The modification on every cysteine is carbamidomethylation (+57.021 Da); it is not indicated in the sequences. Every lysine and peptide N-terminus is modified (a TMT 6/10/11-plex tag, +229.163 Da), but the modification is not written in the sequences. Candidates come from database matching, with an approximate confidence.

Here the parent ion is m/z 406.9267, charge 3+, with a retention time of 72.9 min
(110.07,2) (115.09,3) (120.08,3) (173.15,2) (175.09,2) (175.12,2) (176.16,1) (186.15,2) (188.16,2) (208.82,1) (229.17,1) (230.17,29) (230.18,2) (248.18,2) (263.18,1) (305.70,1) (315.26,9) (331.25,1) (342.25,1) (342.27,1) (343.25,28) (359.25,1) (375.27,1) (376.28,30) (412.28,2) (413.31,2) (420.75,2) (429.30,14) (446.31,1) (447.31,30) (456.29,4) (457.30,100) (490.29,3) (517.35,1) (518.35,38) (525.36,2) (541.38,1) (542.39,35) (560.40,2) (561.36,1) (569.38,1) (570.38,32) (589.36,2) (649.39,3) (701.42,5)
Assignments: 230.17 is intact tag, 315.26 is a1, 343.25 is b1, 359.25 is y1-NH3, 376.28 is y1, 429.30 is a2, 447.31 is y2, 457.30 is b2, 518.35 is y3, 542.39 is a3, 570.38 is b3, 649.39 is y4, 701.42 is b4
Best candidate: LNIMAAK, probability 99%
Molecular formula: C49[13C]8H101N11[15N]2O13S
Bonds covered: 6 of 6
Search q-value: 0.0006
Taxon: Homo sapiens
Observed mass: 1217.758 Da
Order not shown by the fragments: none

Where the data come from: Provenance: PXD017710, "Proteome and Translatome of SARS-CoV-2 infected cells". The analysed material came from Homo sapiens. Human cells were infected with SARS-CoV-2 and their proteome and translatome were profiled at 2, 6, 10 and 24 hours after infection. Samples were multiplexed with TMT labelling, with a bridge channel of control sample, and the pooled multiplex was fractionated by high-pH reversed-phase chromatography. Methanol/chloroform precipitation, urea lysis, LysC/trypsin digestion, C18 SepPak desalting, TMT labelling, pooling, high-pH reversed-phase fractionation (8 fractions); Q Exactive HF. The proteins were cleaved with trypsin. Note that the data were acquired on Q Exactive HF with HCD fragmentation.